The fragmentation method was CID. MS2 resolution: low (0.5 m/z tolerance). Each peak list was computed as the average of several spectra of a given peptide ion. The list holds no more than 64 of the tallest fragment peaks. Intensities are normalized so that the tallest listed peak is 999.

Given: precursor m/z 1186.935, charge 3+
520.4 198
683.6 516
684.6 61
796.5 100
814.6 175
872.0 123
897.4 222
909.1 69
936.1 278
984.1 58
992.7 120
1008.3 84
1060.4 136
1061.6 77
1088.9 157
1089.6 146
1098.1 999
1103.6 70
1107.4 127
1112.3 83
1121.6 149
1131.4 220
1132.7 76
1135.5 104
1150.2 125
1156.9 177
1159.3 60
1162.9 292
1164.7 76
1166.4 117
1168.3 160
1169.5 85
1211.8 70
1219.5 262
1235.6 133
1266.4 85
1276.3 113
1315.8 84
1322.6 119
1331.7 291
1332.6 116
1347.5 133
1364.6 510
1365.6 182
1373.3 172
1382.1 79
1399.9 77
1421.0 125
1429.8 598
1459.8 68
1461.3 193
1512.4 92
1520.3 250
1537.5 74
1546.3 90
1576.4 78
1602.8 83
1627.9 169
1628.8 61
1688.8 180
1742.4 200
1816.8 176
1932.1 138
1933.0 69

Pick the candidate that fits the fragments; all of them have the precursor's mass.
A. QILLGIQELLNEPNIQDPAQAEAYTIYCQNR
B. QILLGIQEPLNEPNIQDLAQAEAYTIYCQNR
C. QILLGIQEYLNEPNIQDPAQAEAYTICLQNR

Best fit: A

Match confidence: 98%
Fragment ions: y_6 at 796.5 | y_14^2+ at 814.6 | y_15^2+ at 872.0 | y_7 at 897.4 | b_16^2+ at 909.1 | y_16^2+ at 936.1 | y_17^2+ at 992.7 | y_8 at 1060.4 | y_8 iso1 at 1061.6 | y_19-H2O^2+ at 1088.9 | y_19^2+ at 1098.1 | b_10-H2O at 1103.6 | b_10 at 1121.6 | y_9 at 1131.4 | b_21^2+ at 1150.2 | y_20^2+ at 1162.9 | y_21^2+ at 1219.5 | b_11 at 1235.6 | y_22^2+ at 1276.3 | b_24-H2O^2+ at 1322.6 | b_24^2+ or y_11 at 1331.7 | b_12 at 1364.6 | b_12 iso1 at 1365.6 | b_25-H2O^2+ at 1373.3 | b_25^2+ at 1382.1 | b_26-H2O^2+ at 1429.8 | y_12 at 1459.8 | y_25^2+ at 1461.3 | b_27^2+ at 1520.3 | y_27^2+ at 1546.3 | y_28^2+ at 1602.8 | y_14 at 1627.9 | y_14 iso1 at 1628.8 | b_15 at 1688.8 | b_16 at 1816.8 | b_17 at 1932.1 | b_17 iso1 at 1933.0